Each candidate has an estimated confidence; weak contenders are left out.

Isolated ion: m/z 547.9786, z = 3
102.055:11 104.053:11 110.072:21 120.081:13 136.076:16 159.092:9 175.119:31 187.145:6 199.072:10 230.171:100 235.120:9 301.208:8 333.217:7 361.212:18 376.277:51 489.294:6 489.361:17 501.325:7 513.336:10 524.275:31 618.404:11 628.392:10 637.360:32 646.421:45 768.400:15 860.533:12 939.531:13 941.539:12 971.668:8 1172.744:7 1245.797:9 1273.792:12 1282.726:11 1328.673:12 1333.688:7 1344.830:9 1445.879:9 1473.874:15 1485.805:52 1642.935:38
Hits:
1) (tmt)-MYLMLDNK(tmt)R (very strong)
Elemental formula: C67[13C]8H126N16[15N]2O18S2 | Error: -0.5 ppm | Intensity explained: 42% | Bonds covered: 6 of 8 | Taxon: Homo sapiens | Measured neutral mass: 1640.914 Da | Residues whose order the peaks leave open: L5-D6, N7-K8
Interpreted peaks: 104.053 Imm-M | 136.076 Imm-Y | 175.119 y1 | 230.171 whole tag | 333.217 a1 | 361.212 b1 | 524.275 b2 | 637.360 b3 | 646.421 y3 | 768.400 b4

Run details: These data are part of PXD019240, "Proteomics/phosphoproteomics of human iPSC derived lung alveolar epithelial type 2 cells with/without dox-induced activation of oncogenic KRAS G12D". Organism: Homo sapiens. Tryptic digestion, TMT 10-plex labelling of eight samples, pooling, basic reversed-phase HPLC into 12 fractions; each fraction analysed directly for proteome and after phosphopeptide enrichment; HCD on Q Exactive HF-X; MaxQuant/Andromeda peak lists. Recorded for this sample: strain: iPSC line with NKX2-1 GFP and SFTPC tdTomato reporters; material: iPSC-derived alveolar epithelial type 2 cells; genotype: doxycycline-inducible KRAS G12D in AAVS1; extract: whole proteome; tmt mix: doxycycline vs vehicle. For digestion, trypsin was used. The mass spectrometer was Q Exactive HF-X. Where isotope peaks gave a fragment's charge, it was converted to its singly charged m/z.